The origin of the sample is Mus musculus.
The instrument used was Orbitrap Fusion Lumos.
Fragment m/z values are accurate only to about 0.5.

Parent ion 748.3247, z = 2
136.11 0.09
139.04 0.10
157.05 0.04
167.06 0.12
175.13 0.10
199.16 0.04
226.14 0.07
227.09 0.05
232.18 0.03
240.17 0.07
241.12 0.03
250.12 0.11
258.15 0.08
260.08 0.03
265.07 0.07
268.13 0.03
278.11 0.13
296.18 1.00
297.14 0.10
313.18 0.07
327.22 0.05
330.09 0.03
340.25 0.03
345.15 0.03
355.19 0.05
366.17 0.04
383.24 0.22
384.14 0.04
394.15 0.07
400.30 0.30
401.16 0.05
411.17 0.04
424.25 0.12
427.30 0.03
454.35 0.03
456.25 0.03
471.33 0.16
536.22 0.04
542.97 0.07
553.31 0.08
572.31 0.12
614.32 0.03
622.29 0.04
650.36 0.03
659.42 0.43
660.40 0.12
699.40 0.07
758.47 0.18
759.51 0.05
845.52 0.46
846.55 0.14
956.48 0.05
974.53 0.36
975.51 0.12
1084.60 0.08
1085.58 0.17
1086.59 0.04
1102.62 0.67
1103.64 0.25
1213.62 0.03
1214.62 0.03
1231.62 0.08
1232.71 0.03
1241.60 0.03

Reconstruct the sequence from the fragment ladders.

Precursor: m/z 748.3247; charge: 2+; neutral mass: 1494.635 Da.

Starting from water plus a proton (19.018), the y series reads from the C-terminus:
y1 175.13: +156.11 = R
y3 400.30: +225.17 = a gap (could be K/Q + P, in either order)
y4 471.33: +71.03 = A
y5 572.31: +100.98 = T
y6 659.42: +87.11 = S
y7 758.47: +99.05 = V
y8 845.52: +87.05 = S
y9 974.53: +129.01 = E
y10 1102.62: +128.09 = K/Q
y11 1231.62: +129.00 = E
MH+ - last y ion: 264.02 = a gap (could be T + Y, in either order)

The b ladder begins at 1.007 (a proton) and is read from the N-terminus:
b2 265.07: +264.06 = a gap (could be T + Y, in either order)
b3 394.15: +129.08 = E

What the steps support is [264.06]E(K/Q)ESVSTA[225.17]R; they leave the rest open.

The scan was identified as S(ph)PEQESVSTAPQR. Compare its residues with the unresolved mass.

The gap of 264.06 is S(ph)P, calculated 264.051.
The gap of 225.17 is PQ, calculated 225.111.
Whole peptide: calculated 1494.635 Da, measured 1494.635.

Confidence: secure, 99%
Ion assignments: 296.18 -> b3-H3PO4 | 1102.62 -> y10 | 845.52 -> y8 | 659.42 -> y6 | 974.53 -> y9 | 400.30 -> y3 | 1103.64 -> y10 13C | 383.24 -> y3-NH3 | 758.47 -> y7 | 1085.58 -> y10-NH3 | 471.33 -> y4 | 846.55 -> y8 13C | 975.51 -> y9 13C | 424.25 -> b4-H3PO4 | 572.31 -> y5 | 167.06 -> b2-H3PO4 | 660.40 -> y6 13C | 175.13 -> y1 | 1084.60 -> y10-H2O | 1231.62 -> y11 | 553.31 -> b5-H3PO4 | 394.15 -> b3 | 265.07 -> b2 | 956.48 -> y9-H2O | 759.51 -> y7 13C | 401.16 -> y3 13C | 1086.59 -> y10-NH3 13C | 384.14 -> y3-NH3 13C | 366.17 -> a3 | 454.35 -> y4-NH3 | 1214.62 -> y11-NH3 | 1232.71 -> y11 13C | 1213.62 -> y11-H2O